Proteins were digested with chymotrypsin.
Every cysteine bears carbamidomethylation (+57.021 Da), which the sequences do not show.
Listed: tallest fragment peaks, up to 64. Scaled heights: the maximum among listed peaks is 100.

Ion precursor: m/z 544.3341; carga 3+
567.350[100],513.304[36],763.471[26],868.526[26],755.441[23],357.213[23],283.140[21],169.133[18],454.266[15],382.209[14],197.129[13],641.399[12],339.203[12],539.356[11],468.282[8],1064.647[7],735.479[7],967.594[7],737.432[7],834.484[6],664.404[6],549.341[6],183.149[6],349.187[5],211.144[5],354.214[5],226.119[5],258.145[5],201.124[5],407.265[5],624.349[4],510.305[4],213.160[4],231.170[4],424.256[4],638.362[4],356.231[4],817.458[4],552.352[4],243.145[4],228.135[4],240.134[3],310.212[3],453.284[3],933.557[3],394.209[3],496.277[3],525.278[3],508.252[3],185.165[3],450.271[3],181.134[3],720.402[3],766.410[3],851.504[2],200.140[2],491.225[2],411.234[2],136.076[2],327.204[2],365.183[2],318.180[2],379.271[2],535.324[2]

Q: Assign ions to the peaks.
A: 231.170 is y2 +VL, 513.304 is y5 +PGQ, 641.399 is y6 +K, 755.441 is y7 +N, 868.526 is y8 +I, 967.594 is y9 +V, 1064.647 is y10 +P, 258.145 is b2 +KE, 357.213 is b3 +V, 454.266 is b4 +P, 567.350 is b5 +L, 664.404 is b6 +P, 763.471 is b7 +V, 213.160 is y2-H2O, 496.277 is y5-NH3, 851.504 is y8-NH3, 240.134 is b2-H2O, 339.203 is b3-H2O, 549.341 is b5-H2O, 539.356 is a5, 735.479 is a7, 169.133 is int(VP-CO), 183.149 is int(PL-CO), 197.129 is int(VP), 200.140 is int(IN-CO), 211.144 is int(PL), 228.135 is int(IN), 243.145 is int(NK), 283.140 is int(PGQ), 310.212 is int(VPL), 327.204 is int(VIN), 356.231 is int(INK), 382.209 is int(PGQV), 407.265 is int(VPLP), 411.234 is int(KPGQ), 424.256 is int(PVIN), 453.284 is int(INKP), 552.352 is int(PVINK)

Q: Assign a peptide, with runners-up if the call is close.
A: KEVPLPVINKPGQVL
Confidence: 0.99

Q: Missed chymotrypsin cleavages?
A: None.

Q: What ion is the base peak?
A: Identity of m/z 567.350: b5 - the first 5 residues (KEVPL), charge 1+.